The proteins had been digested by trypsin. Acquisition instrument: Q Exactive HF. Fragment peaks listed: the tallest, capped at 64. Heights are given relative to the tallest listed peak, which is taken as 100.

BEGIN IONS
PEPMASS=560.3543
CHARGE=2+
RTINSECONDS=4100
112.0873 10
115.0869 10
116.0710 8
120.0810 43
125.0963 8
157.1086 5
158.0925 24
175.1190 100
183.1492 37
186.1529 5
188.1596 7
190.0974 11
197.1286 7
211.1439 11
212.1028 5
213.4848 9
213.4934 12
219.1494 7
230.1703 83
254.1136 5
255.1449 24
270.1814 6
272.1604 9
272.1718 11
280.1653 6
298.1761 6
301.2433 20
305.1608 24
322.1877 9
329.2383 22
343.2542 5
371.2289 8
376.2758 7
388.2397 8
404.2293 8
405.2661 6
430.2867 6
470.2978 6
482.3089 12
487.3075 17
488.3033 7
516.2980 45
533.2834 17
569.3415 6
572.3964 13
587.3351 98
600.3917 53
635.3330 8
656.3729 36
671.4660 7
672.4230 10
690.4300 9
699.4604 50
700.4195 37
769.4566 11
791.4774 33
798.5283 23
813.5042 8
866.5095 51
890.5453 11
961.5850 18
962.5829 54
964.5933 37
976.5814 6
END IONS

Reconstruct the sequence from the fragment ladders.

The precursor at m/z 560.3543 with charge 2+ has a neutral mass of 1118.694 Da.

y ladder (C-terminus first), start = water + proton (19.018):
y1 175.1190: +156.1012 = R
y2 322.1877: +147.0687 = F
y 690.4300: +368.2423 = unidentified residues
y 791.4774: +101.0474 = T
From: last y ion; to: whole peptide (MH+); difference: 328.22 = V with the terminal +229.16

b series, reading in from the N-terminus, initial value a proton (1.007):
b1 329.2383: +328.2310 = V with the terminal +229.16
b2 430.2867: +101.0484 = T
b3 487.3075: +57.0208 = G
b4 600.3917: +113.0842 = L/I
b5 699.4604: +99.0687 = V
b6 798.5283: +99.0679 = V
Subtracting water and the last b ion from MH+: 303.16 = a gap (could be F + R, in either order)

The matching peptide is (+229.16)-VTGLVVFR; 1118.701 Da is its calculated mass. Telling L from I takes more than these masses.

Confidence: secure
Ion assignments: 175.1190 = y1+; 230.1703 = tag ion; 600.3917 = b4+; 699.4604 = b5+; 120.0810 = imm F; 791.4774 = y7+; 305.1608 = y2-NH3+; 158.0925 = y1-NH3+; 798.5283 = b6+; 329.2383 = b1+; 301.2433 = a1+; 487.3075 = b3+; 572.3964 = a4+; 112.0873 = imm R-NH3; 272.1604 = internal-TGL; 690.4300 = y6+; 322.1877 = y2+; 404.2293 = y3-NH3+; 371.2289 = internal-TGLV; 488.3033 = b3+ iso1; 671.4660 = a5+; 270.1814 = internal-GLV; 430.2867 = b2+; 157.1086 = y1-H2O+